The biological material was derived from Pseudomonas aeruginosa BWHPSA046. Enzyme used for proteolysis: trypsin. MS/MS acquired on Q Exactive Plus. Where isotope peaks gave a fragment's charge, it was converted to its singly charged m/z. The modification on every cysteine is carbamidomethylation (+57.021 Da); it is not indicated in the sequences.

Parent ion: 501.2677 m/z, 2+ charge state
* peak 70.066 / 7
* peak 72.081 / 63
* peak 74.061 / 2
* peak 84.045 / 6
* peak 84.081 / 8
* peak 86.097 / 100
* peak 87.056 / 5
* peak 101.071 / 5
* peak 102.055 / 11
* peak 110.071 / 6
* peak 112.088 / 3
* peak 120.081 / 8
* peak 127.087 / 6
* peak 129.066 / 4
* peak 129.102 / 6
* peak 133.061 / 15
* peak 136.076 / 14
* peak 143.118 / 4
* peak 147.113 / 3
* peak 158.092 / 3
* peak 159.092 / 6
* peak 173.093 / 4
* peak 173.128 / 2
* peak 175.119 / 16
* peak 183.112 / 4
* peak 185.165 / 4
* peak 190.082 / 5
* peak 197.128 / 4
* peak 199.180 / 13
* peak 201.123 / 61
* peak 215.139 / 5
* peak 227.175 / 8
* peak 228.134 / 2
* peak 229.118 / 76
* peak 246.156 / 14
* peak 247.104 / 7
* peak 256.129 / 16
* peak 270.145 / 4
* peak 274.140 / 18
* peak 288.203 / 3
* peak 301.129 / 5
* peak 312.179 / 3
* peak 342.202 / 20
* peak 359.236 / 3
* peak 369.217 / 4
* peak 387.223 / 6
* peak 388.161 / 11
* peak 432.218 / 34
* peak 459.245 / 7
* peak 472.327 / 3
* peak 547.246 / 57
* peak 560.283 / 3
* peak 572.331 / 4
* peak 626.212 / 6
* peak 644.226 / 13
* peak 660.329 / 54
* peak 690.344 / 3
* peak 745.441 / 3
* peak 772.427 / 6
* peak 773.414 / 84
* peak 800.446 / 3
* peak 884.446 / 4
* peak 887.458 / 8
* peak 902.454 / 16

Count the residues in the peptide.
9 amino acid residues.

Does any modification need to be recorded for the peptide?
No, none.

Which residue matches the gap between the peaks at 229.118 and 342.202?
Between the peaks lies a gap of 113.084, matching leucine or isoleucine (L/I), for which the residue mass is 113.084.

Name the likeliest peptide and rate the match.
1. VELLDGEAR (confidence 99%)

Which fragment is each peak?
72.08 is imm V | 84.05 is imm E-H2O | 86.10 is imm L/I | 102.06 is imm E | 112.09 is imm R-NH3 | 158.09 is y1-NH3 | 175.12 is y1 | 199.18 is internal LL-CO | 201.12 is a2 | 227.18 is internal LL | 229.12 is b2 | 246.16 is y2 | 342.20 is b3 | 432.22 is y4 | 547.25 is y5 | 660.33 is y6 | 773.41 is y7 | 884.45 is y8-H2O | 902.45 is y8

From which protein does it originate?
Homogentisate 1,2-dioxygenase (hmgA, Q9X4G0), residues 186 to 194.